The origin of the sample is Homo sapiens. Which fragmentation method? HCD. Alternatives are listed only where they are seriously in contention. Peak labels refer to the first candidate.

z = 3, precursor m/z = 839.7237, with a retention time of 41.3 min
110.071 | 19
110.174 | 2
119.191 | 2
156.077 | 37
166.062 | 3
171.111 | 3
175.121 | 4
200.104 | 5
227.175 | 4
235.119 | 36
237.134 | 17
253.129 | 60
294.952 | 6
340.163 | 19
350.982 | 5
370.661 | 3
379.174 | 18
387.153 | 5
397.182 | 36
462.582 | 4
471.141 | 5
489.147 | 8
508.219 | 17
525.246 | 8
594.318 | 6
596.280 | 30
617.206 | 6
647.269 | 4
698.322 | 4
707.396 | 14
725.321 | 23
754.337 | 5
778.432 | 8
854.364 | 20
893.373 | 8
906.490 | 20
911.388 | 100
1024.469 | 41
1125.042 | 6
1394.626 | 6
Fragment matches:
156.08: y1 +H
253.13: y2 +P
340.16: y3 +S
397.18: y4 +G
525.25: y5 +Q
596.28: y6 +A
725.32: y7 +E
854.36: y8 +E
911.39: y9 +G
1024.47: y10 +L
237.13: b2 +VH
707.40: b6
778.43: b7 +A
906.49: b8 +Q
1394.63: b12
235.12: y2-H2O
379.17: y4-H2O
508.22: y5-NH3
893.37: y9-H2O
171.11: int(LG)
200.10: int(AQ)
227.18: int(IL)
387.15: int(QEE)
489.15: int(EEDD)
110.07: imm. H
Top hit: VHPM(ox)ILAQEEDDVLGEEAQGSPH [very high]
Calculated monoisotopic mass: 2516.1489 Da
Precursor mass error: +0.1 ppm
Explained intensity: 90%
Residues whose order the peaks leave open: V1-H2, P3-L6, E9-D12